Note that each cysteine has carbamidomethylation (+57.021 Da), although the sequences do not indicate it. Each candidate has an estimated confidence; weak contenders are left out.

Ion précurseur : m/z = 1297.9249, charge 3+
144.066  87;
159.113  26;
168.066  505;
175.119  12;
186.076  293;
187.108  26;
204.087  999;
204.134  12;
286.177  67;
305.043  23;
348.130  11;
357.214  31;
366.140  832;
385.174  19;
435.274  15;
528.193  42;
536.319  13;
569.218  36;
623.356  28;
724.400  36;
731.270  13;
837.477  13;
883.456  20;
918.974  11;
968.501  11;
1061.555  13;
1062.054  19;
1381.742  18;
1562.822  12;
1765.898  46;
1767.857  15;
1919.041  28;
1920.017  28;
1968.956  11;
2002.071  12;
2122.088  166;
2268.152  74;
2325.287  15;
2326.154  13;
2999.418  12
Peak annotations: 144.066 oxonium HexNAc fragment; 159.113 a2; 168.066 oxonium HexNAc-2H2O; 175.119 y1; 186.076 oxonium HexNAc-H2O; 187.108 b2; 204.087 oxonium HexNAc; 286.177 b3; 357.214 b4; 366.140 oxonium HexHexNAc; 385.174 int. PATD; 435.274 y3; 528.193 oxonium Hex2HexNAc; 536.319 y4; 623.356 y5; 724.400 y6; 837.477 y7; 968.501 b11; 1061.555 Y1^2; 1062.054 Y1^2 M+1; 1562.822 y15; 1919.041 Y0; 2122.088 Y1; 2268.152 Y1+Fuc
Interpretation: SVVAPATDGGLN[Glycan:HexNAc5Hex5Fuc1]LTSTFLR isolated at M+1
Posterior probability: 0.90
Theoretical neutral mass: 3889.7349 Da
Intensity explained: 92%
From protein: Prostaglandin-H2 D-isomerase (PTGDS, P41222)
Location: 67-85

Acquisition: Species listed for the study: Homo sapiens and Mus musculus. Experimental condition: clinical group: no history of neurological disease; material: cerebrospinal fluid. Proteins were cut into peptides with trypsin. Acquired on Q Exactive with HCD.